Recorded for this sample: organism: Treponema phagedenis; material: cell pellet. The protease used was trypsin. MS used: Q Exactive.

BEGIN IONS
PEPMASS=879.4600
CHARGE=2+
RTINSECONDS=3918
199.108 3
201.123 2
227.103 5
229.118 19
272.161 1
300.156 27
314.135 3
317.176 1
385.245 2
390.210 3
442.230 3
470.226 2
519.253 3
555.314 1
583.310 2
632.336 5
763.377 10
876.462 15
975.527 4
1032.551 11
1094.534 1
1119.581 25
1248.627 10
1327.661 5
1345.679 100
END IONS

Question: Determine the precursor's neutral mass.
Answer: 1756.905 Da, from (m/z − 1.00728) × 2.

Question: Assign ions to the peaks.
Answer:
| m/z | ion |
|---|---|
| 1345.679 | y12 |
| 300.156 | b3 |
| 1119.581 | y10 |
| 229.118 | b2 |
| 876.462 | y7 |
| 1032.551 | y9 |
| 763.377 | y6 |
| 1248.627 | y11 |
| 632.336 | y5 |
| 1327.661 | y12-18 |
| 227.103 | internal PE |
| 975.527 | y8 |
| 519.253 | y4 |
| 390.210 | y3 |
| 314.135 | internal PES |
| 199.108 | internal PE-28 |
| 470.226 | internal PESGV |
| 201.123 | a2 |
| 583.310 | internal PESGVL |
| 272.161 | a3 |

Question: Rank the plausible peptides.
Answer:
#1 IDALPESGVLMLENTR (very high)